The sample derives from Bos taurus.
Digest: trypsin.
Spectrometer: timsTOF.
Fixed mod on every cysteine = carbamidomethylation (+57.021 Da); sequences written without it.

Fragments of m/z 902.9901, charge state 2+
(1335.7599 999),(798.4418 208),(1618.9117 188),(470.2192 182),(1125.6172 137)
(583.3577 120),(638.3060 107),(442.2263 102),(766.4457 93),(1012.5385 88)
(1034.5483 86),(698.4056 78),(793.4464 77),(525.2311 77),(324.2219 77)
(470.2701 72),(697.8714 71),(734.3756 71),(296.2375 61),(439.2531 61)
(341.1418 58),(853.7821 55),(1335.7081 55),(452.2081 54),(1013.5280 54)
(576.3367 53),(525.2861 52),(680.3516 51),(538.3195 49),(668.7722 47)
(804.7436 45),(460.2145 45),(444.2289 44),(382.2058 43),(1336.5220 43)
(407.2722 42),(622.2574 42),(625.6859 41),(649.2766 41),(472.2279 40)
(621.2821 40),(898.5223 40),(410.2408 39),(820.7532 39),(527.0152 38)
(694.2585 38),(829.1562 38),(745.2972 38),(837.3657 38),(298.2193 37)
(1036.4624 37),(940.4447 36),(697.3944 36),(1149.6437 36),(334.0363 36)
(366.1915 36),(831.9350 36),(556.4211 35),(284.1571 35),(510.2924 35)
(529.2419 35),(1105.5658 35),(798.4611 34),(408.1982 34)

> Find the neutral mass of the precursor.
M = (m/z − 1.00728) × 2 = 1803.966 Da.

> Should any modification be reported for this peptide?
No reportable modification.

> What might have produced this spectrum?
DASPVPLLDVTNLPTPR
Reliability: 0.99

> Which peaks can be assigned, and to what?
284.16 (internal SPV), 439.25 (internal PLLD), 442.23 (a5+), 452.21 (b5-H2O+), 470.22 (b5+), 470.27 (y4+), 538.32 (internal PLLDV), 583.36 (y5+), 680.35 (b7+), 697.39 (y6+), 766.45 (y14++), 793.45 (b8+), 798.44 (y7+), 1012.54 (y9+), 1125.62 (y10+), 1335.71 (b13+), 1335.76 (y12+), 1618.91 (y15+)